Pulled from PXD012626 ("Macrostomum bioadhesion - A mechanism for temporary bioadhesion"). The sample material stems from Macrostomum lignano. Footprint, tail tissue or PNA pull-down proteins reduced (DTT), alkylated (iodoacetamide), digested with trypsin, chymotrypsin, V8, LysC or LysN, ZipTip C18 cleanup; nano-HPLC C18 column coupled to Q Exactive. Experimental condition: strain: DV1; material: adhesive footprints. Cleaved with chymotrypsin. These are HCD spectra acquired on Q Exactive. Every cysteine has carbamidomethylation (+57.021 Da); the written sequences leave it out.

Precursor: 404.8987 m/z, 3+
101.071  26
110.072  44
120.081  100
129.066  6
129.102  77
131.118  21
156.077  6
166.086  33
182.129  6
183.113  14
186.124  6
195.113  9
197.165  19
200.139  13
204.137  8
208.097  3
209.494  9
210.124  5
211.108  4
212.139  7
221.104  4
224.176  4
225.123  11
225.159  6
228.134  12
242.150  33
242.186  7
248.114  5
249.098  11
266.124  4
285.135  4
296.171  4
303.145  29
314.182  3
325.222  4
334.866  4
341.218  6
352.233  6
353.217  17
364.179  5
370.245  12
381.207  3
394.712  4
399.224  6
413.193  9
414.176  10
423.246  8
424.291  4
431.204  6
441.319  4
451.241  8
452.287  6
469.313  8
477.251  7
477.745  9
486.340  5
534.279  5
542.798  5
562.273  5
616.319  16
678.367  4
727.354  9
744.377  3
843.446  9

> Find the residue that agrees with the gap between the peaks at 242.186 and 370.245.
Subtraction gives 128.059, which matches the residue mass of glutamine (Q) (128.059).

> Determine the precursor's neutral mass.
Neutral mass: 1211.674 Da; formula: (m/z − 1.00728) × 3.

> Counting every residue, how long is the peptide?
Residue count: 10.

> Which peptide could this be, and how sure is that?
#1 KLQVQGKQHF - 0.99

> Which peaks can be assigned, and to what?
imm. Q: 101.07
imm. H: 110.07
imm. F: 120.08
y1: 166.09
int(GK): 186.12
int(QV-CO): 200.14
b2-H2O: 224.18
b2-NH3: 225.16
int(QV): 228.13
int(LQ): 242.15
b2: 242.19
int(QH): 266.12
y2-H2O: 285.14
y2: 303.15
int(QGK): 314.18
int(LQV): 341.22
b3-H2O: 352.23
b3-NH3: 353.22
y6-NH3^2: 364.18
b3: 370.25
prec-NH3^3: 399.22
y3-H2O: 413.19
y3-NH3: 414.18
y3: 431.20
a4: 441.32
int(GKQH): 451.24
b4-NH3: 452.29
b4: 469.31
y8-NH3^2: 477.75
y9-NH3^2: 534.28
y9^2: 542.80
y5: 616.32
y6-NH3: 727.35
y6: 744.38
y7: 843.45

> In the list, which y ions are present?
y1, y2, y3, y5, y6, y7 and y9.

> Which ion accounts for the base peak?
Peak at m/z 120.081, assigned imm. F: the immonium ion of phenylalanine.

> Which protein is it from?
VWFD domain-containing protein (BOX15_Mlig008746g5, A0A267G4B8), residues 1140 to 1149 (other genes whose proteins hold it: 2).

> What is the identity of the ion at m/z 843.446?
m/z 843.446: y7, the last 7 residues (VQGKQHF), charge 1+.